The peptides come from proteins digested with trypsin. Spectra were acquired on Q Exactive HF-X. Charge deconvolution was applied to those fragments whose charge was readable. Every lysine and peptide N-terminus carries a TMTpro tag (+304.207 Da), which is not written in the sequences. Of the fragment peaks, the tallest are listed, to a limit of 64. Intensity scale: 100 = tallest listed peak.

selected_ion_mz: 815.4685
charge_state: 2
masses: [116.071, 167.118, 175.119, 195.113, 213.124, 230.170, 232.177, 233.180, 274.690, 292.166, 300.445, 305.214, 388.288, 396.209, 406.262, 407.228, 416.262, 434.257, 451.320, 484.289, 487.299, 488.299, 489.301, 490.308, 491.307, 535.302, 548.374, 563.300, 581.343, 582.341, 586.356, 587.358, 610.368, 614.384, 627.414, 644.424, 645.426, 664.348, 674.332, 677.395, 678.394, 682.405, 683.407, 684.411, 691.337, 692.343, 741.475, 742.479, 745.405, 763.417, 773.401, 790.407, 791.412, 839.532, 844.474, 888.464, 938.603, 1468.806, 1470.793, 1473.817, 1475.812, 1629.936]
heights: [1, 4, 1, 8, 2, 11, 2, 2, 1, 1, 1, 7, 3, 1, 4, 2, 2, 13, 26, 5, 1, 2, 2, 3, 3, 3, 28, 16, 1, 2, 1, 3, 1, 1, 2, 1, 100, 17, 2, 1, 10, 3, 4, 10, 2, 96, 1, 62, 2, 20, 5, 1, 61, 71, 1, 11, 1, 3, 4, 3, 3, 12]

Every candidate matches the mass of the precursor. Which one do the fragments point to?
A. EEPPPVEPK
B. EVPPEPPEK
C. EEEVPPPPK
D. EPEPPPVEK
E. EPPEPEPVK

C, EEEVPPPPK. b and y ions matched: 4 for A, 2 for B, 11 for C, 2 for D and 2 for E.

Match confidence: secure
Peak identities:
int PP-CO	167.118
int PP	195.113
int PPP	292.166
tag ion	305.214
a1	406.262
b1	434.257
y1	451.320
a2	535.302
y2	548.374
b2	563.300
y3-H2O	627.414
y3	645.426
a3	664.348
b3-H2O	674.332
b3	692.343
y4	742.479
a4	763.417
b4-H2O	773.401
b4	791.412
y5	839.532
b5	888.464
y6	938.603
p	1629.936